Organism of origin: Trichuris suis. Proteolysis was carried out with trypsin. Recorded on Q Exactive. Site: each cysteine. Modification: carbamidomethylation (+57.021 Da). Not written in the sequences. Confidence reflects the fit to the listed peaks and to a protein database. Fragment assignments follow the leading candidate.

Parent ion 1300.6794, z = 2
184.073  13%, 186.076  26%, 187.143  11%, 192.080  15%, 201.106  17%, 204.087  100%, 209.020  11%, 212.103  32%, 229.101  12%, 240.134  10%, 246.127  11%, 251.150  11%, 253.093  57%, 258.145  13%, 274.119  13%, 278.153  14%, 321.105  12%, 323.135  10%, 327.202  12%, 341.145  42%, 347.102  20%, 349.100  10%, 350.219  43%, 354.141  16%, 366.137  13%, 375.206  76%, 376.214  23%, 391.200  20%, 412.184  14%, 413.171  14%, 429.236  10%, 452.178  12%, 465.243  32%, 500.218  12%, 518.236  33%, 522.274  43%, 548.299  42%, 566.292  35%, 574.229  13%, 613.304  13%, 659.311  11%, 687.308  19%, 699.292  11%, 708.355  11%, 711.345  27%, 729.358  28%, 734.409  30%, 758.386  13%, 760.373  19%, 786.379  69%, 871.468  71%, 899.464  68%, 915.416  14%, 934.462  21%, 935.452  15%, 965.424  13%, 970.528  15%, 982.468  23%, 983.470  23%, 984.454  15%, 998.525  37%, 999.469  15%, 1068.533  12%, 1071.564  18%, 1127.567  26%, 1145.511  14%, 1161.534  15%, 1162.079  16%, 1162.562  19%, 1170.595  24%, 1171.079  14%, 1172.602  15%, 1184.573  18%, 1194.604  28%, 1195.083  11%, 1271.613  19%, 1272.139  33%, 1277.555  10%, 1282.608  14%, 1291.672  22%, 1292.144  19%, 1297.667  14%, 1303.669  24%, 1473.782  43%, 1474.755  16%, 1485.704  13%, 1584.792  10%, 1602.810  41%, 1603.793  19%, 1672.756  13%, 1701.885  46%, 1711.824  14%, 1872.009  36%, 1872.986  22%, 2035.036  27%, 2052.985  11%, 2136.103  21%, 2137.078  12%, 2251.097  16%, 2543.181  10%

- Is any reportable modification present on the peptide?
  No, nothing to report.

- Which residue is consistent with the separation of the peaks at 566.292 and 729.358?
  Subtraction gives 163.066, which matches the residue mass of tyrosine (Y) (163.063).

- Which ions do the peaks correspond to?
  871.468 y8 | 786.379 b7 | 899.464 b8 | 253.093 int. HD | 1701.885 y16 | 1473.782 y14 | 350.219 b3 | 548.299 y5 | 1602.810 y15 | 998.525 b9 | 1872.009 y18 | 566.292 b5 | 465.243 b4 | 734.409 y7 | 1194.604 y22(2+) | 729.358 b6 | 2035.036 y19 | 711.345 b6-H2O | 1127.567 b10 | 1303.669 y12 | 376.214 y3 | 1291.672 p-H2O(2+) | 2136.103 y20 | 1292.144 p-NH3(2+) | 1071.564 y10 | 1184.573 b11 | 354.141 int. HDT | 2251.097 y21 | 970.528 y9 | 1297.667 b12 | 758.386 a7 | 258.145 y2-NH3 | 1068.533 y20(2+) | 251.150 int. IH | 1584.792 y15-H2O

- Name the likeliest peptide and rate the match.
  VIHDTYGIVEGLMTTVHSVTATQK, almost certain

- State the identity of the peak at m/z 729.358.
  You are looking at b6 at m/z 729.358, which corresponds to the first 6 residues (VIHDTY), charge 1+.

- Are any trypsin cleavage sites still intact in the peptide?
  No site was missed.